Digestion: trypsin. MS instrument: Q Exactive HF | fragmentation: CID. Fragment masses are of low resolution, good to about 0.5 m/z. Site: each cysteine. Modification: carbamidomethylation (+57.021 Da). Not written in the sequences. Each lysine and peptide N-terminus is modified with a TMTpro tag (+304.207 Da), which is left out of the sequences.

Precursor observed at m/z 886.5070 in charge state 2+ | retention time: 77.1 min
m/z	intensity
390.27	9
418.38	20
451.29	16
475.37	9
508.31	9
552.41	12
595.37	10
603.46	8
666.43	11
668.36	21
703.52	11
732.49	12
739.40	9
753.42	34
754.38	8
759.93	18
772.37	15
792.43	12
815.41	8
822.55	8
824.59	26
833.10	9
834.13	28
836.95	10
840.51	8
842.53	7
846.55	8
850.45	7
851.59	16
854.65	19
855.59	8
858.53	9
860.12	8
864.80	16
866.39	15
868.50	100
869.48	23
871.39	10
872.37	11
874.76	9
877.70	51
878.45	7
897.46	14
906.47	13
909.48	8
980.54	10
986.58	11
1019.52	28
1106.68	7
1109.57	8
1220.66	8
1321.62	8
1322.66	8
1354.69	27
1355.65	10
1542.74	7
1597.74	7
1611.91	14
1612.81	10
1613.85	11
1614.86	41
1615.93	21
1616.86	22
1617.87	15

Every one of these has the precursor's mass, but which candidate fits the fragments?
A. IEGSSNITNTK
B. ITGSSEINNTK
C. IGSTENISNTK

The answer is C, IGSTENISNTK.

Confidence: 0.99
Peaks accounted for: 390.27 (a1); 418.38 (b1); 451.29 (y1); 475.37 (b2); 552.41 (y2); 666.43 (y3); 753.42 (y4); 754.38 (y4 13C); 792.43 (b5); 866.39 (y5); 877.70 (parent-H2O^2); 878.45 (a6); 906.47 (b6); 980.54 (y6); 1019.52 (b7); 1106.68 (b8); 1109.57 (y7); 1220.66 (b9); 1321.62 (b10); 1322.66 (b10 13C); 1354.69 (y10); 1355.65 (y10 13C)